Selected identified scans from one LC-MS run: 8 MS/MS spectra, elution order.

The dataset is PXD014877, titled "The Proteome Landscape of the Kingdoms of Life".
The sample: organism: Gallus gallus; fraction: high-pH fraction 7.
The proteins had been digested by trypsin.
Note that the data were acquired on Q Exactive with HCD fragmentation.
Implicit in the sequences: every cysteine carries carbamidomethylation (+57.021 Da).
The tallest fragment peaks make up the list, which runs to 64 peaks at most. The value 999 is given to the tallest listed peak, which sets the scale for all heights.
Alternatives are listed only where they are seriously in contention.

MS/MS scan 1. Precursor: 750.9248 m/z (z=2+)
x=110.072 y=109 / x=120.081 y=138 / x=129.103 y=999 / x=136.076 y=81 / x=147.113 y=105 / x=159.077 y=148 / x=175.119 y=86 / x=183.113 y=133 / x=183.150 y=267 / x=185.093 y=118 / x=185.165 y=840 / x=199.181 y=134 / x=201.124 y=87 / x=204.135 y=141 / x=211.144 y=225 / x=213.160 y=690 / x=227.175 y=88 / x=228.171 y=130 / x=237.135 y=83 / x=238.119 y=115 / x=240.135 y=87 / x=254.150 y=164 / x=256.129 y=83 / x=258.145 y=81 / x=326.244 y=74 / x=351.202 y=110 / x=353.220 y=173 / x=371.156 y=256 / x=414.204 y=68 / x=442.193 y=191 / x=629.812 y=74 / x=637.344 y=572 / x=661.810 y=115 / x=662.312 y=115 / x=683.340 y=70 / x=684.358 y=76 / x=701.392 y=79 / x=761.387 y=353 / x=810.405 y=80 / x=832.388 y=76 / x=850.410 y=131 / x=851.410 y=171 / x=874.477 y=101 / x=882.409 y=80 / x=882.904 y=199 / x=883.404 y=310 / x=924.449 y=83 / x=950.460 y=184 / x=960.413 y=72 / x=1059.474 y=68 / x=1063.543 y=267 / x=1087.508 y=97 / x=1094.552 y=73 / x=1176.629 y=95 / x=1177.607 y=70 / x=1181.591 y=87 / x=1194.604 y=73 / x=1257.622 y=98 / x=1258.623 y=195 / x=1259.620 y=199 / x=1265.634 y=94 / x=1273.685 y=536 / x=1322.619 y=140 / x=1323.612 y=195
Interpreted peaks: 147.11 -> y1 +K, 204.14 -> y2 +G, 351.20 -> y3 +F, 950.46 -> y8, 1063.54 -> y9 +L, 1176.63 -> y10 +L, 1273.69 -> y11 +P, 637.34 -> y11^2, 701.39 -> y12^2 +K, 228.17 -> b2 +VK, 129.10 -> y1-18, 211.14 -> b2-17, 120.08 -> Imm-F
ID: VKPLLDQNELFGK
Reliability: almost certain, 99%
Alternative assignments: -

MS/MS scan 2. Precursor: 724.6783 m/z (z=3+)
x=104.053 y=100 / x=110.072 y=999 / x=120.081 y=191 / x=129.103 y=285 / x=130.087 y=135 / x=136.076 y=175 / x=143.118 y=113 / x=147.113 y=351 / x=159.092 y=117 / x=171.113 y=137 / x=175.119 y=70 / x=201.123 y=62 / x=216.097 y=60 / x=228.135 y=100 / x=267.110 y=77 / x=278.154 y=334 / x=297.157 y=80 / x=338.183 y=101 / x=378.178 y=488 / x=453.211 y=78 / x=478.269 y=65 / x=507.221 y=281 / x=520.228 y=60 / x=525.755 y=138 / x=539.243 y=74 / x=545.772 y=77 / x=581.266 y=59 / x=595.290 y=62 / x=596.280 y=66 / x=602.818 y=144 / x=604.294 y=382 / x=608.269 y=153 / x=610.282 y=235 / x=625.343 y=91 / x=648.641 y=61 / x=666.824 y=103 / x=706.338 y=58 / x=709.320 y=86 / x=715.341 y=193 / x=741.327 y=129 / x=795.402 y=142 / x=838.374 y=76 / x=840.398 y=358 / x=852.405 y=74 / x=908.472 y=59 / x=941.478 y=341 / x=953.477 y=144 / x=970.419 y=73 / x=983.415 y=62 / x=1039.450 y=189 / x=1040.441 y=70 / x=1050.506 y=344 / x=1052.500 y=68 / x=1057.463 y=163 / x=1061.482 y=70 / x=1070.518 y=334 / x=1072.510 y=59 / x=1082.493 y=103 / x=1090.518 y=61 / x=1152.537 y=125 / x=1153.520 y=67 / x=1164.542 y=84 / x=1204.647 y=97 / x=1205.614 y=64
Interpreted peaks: 147.11 -> y1 +K, 539.24 -> y5, 610.28 -> y6 +A, 741.33 -> y7 +M, 840.40 -> y8 +V, 953.48 -> y9 +L, 1090.52 -> y10 +H, 545.77 -> y10^2, 648.64 -> y17^3, 453.21 -> b4, 581.27 -> b5 +Q, 983.42 -> b8 +WSE, 1082.49 -> b9 +V, 666.82 -> b11^2 +HL, 129.10 -> y1-18, 130.09 -> y1-17, 1072.51 -> y10-18, 201.12 -> a2, 104.05 -> Imm-M, 110.07 -> Imm-H, 136.08 -> Imm-Y, 159.09 -> Imm-W
ID: LDSHQWSEVHLVMAGGYDK
Reliability: almost certain, 99%
Alternative assignments: -

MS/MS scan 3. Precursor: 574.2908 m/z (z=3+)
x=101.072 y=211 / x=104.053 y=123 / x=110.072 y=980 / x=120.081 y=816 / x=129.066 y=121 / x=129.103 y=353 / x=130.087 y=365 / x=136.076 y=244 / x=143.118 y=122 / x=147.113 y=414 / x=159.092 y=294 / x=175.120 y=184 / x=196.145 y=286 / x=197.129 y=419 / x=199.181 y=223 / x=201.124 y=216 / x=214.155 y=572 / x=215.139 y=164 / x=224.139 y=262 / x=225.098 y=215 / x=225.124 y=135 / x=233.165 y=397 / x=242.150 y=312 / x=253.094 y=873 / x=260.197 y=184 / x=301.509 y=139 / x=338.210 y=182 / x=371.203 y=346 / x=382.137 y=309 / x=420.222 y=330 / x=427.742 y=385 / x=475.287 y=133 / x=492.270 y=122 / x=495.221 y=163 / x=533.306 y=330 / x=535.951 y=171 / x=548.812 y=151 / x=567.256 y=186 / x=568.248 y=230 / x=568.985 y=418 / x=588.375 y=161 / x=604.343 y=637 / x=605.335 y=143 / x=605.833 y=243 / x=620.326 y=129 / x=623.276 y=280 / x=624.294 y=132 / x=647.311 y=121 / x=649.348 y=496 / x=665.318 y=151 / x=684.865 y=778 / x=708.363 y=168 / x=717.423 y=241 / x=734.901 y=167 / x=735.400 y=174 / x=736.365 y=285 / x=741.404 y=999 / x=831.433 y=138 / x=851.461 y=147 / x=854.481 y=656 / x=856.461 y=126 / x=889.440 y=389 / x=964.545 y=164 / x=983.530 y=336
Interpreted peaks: 147.11 -> y1 +K, 260.20 -> y2 +L, 475.29 -> y4 +TN, 588.38 -> y5 +I, 717.42 -> y6 +E, 854.48 -> y7 +H, 427.74 -> y7^2, 734.90 -> y12^2, 535.95 -> y13^3 +H, 253.09 -> b2 +DH, 382.14 -> b3 +E, 495.22 -> b4 +I, 623.28 -> b5 +Q, 736.37 -> b6 +L, 567.26 -> b9^2 +MHE, 129.10 -> y1-18, 130.09 -> y1-17, 665.32 -> b11-18^2, 225.10 -> a2, 101.07 -> Imm-Q, 104.05 -> Imm-M, 110.07 -> Imm-H, 735.40 -> y12^2 M+1
ID: DHEIQLMHEITNLK
Reliability: highly likely, 90%
Alternative assignments: -

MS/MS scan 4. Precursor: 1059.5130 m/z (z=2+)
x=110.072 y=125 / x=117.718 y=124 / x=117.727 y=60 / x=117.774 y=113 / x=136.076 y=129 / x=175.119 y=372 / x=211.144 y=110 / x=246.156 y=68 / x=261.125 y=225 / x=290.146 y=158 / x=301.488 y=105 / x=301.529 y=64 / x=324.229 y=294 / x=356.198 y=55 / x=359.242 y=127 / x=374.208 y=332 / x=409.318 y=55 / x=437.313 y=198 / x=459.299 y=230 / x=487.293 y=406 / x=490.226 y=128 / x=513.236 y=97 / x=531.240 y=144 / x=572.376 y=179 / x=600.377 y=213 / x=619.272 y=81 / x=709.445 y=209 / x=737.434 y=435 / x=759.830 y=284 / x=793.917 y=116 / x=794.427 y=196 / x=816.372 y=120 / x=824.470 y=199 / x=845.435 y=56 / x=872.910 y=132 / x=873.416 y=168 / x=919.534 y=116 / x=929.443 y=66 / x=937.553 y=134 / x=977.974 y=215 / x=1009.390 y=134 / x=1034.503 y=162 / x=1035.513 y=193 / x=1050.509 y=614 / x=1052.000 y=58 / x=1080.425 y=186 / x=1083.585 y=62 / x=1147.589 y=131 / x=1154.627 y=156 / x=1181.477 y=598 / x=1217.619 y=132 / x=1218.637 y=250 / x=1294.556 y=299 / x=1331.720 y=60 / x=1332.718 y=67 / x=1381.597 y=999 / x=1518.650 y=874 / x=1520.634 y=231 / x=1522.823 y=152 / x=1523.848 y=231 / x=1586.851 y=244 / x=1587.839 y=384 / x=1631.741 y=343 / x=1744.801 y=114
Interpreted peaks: 175.12 -> y1 +R, 290.15 -> y2 +D, 490.23 -> y4 +AE, 619.27 -> y5 +E, 1009.39 -> y8 +CTE, 1080.43 -> y9 +A, 1181.48 -> y10 +T, 1294.56 -> y11 +I, 1381.60 -> y12 +S, 1518.65 -> y13 +H, 759.83 -> y13^2, 1631.74 -> y14 +L, 816.37 -> y14^2, 1744.80 -> y15 +L, 872.91 -> y15^2, 929.44 -> y16^2 +L, 977.97 -> y17^2 +P, 261.13 -> b2 +YP, 374.21 -> b3 +L, 487.29 -> b4 +L, 600.38 -> b5 +L, 737.43 -> b6 +H, 824.47 -> b7 +S, 937.55 -> b8 +I, 356.20 -> b3-18, 919.53 -> b8-18, 459.30 -> a4, 709.45 -> a6, 1050.51 -> prec-18^2, 211.14 -> internal PL, 324.23 -> internal PLL, 437.31 -> internal PLLL, 110.07 -> Imm-H, 136.08 -> Imm-Y, 873.42 -> y15^2 M+1
ID: YPLLLHSITACTEEAEDR
Reliability: almost certain, 99%
Alternative assignments: -

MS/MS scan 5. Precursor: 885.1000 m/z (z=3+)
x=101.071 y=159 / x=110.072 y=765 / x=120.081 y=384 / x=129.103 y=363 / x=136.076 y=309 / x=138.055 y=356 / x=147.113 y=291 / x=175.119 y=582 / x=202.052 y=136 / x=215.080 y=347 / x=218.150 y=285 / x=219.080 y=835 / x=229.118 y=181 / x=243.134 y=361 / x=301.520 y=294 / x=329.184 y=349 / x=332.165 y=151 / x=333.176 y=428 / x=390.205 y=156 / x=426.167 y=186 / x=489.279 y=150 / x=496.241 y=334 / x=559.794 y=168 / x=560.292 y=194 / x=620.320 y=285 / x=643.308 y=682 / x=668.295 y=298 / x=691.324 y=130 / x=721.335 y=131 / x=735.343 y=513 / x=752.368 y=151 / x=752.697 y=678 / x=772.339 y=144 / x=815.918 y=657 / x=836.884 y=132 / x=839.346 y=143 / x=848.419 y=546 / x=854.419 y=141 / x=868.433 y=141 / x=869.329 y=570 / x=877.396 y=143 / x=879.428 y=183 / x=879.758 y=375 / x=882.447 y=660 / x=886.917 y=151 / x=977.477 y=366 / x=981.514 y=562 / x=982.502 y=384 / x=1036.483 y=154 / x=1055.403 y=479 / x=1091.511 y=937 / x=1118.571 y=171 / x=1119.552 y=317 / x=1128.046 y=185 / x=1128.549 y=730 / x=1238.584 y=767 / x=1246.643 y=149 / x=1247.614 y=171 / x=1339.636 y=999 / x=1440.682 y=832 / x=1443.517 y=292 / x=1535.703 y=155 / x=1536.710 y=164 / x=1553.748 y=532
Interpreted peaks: 175.12 -> y1 +R, 882.45 -> y7, 981.51 -> y8 +V, 1118.57 -> y9 +H, 559.79 -> y9^2, 1246.64 -> y10 +Q, 1128.05 -> y19^2, 1535.70 -> b14, 836.88 -> b15^2 +H, 879.43 -> prec-17^3, 101.07 -> Imm-Q, 110.07 -> Imm-H, 120.08 -> Imm-F, 560.29 -> y9^2 M+1, 879.76 -> prec-17^3 M+1, 1536.71 -> b14 M+1
ID: LGVEPSHEDCIAVQHVCTIVSFR
Reliability: highly likely, 90%
Alternative assignments: -

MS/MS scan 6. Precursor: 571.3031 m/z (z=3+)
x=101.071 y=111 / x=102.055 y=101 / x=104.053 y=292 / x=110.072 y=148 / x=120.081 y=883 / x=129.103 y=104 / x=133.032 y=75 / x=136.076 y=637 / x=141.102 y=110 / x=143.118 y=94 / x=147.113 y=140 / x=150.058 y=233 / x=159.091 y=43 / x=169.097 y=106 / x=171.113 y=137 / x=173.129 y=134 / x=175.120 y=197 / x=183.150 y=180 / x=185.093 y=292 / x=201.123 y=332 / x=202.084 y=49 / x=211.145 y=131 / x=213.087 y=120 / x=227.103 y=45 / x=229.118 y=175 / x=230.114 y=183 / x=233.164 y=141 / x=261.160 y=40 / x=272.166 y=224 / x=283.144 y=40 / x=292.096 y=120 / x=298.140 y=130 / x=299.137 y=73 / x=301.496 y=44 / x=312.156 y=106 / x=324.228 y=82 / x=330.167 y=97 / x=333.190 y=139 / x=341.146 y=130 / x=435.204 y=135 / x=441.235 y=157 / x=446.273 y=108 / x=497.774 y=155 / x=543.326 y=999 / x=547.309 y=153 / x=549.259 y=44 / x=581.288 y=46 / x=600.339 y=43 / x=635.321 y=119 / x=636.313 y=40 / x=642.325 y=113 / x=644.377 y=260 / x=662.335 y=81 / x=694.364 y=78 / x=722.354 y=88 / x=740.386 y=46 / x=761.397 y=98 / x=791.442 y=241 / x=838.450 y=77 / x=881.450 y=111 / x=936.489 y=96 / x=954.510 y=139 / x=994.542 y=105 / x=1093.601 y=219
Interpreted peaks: 175.12 -> y1 +R, 333.19 -> y3 +AS, 446.27 -> y4 +I, 543.33 -> y5 +P, 272.17 -> y5^2, 644.38 -> y6 +T, 791.44 -> y7 +F, 954.51 -> y8 +Y, 229.12 -> b2 +VE, 936.49 -> y8-18, 298.14 -> b3-18, 740.39 -> b7-18, 201.12 -> a2, 183.15 -> internal PI-28, 211.15 -> internal PI, 312.16 -> internal ESL-18, 330.17 -> internal ESL, 102.06 -> Imm-E, 120.08 -> Imm-F, 136.08 -> Imm-Y
ID: VESLESLYFTPIASR
Reliability: almost certain, 99%
Alternative assignments: -

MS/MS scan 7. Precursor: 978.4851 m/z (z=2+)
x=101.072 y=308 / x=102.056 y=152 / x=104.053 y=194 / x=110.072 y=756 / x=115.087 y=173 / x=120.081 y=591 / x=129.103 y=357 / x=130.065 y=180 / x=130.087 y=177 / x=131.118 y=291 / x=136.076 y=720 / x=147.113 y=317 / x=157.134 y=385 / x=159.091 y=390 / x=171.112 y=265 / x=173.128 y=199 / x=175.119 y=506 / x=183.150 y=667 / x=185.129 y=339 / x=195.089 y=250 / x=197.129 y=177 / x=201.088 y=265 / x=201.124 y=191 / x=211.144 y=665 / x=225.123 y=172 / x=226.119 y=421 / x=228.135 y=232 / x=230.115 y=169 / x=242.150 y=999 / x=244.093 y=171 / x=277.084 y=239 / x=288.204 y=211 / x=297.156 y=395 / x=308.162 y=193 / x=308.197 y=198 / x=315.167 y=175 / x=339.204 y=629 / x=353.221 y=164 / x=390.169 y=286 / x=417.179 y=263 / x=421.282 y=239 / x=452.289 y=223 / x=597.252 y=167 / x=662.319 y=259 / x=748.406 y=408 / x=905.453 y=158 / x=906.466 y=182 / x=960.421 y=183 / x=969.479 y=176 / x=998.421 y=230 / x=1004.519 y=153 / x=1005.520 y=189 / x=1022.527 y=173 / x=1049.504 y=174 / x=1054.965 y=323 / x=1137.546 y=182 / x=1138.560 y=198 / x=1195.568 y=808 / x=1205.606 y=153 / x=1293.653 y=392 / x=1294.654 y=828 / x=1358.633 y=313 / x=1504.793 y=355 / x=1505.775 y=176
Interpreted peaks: 147.11 -> y1 +K, 969.48 -> y9, 1195.57 -> y11 +PE, 1358.63 -> y12 +Y, 171.11 -> b2 +LG, 129.10 -> y1-18, 130.09 -> y1-17, 353.22 -> b4-18, 452.29 -> b5-18, 101.07 -> Imm-Q, 102.06 -> Imm-E, 104.05 -> Imm-M, 136.08 -> Imm-Y
ID: LGLSVQYPEGYLEAMASK
Reliability: highly likely, 90%
Alternative assignments: -

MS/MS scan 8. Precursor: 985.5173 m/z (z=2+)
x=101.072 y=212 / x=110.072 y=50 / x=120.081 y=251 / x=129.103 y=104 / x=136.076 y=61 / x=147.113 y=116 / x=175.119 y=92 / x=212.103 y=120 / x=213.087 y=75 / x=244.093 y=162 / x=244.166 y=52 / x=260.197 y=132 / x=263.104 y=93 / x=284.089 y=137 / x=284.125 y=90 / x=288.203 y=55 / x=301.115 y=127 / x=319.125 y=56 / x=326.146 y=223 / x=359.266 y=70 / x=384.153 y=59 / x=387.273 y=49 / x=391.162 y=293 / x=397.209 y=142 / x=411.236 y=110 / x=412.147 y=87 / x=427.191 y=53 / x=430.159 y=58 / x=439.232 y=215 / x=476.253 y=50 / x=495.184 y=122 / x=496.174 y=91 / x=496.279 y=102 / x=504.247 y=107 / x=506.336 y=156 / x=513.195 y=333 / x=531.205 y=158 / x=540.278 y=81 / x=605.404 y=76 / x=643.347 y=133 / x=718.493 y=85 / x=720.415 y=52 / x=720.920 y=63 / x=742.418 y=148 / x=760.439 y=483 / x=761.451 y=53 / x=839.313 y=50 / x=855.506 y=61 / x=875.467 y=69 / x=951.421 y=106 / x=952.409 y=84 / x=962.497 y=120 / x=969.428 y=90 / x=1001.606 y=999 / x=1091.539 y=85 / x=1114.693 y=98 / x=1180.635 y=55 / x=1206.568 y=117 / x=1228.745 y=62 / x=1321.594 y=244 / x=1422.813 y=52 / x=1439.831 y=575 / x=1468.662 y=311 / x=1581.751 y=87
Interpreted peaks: 147.11 -> y1 +K, 260.20 -> y2 +L, 359.27 -> y3 +V, 506.34 -> y4 +F, 605.40 -> y5 +V, 718.49 -> y6 +I, 1001.61 -> y9 +PAD, 1114.69 -> y10 +I, 1228.75 -> y11 +N, 1439.83 -> y13 +PN, 720.42 -> y13^2, 430.16 -> b4, 531.21 -> b5 +T, 969.43 -> b9, 129.10 -> y1-18, 1422.81 -> y13-17, 284.09 -> b3-18, 412.15 -> b4-18, 513.20 -> b5-18, 839.31 -> b8-17, 951.42 -> b9-18, 952.41 -> b9-17, 212.10 -> internal PN, 244.09 -> internal DQ, 284.13 -> internal PAD, 301.12 -> internal GDQ, 326.15 -> internal PNN, 397.21 -> internal IPAD, 439.23 -> internal PNNI, 496.28 -> internal PADIV, 643.35 -> internal PADIVF, 101.07 -> Imm-Q, 120.08 -> Imm-F, 720.92 -> y13^2 M+1
ID: EGDQTPNNIPADIVFVLK
Reliability: almost certain, 99%
Alternative assignments: -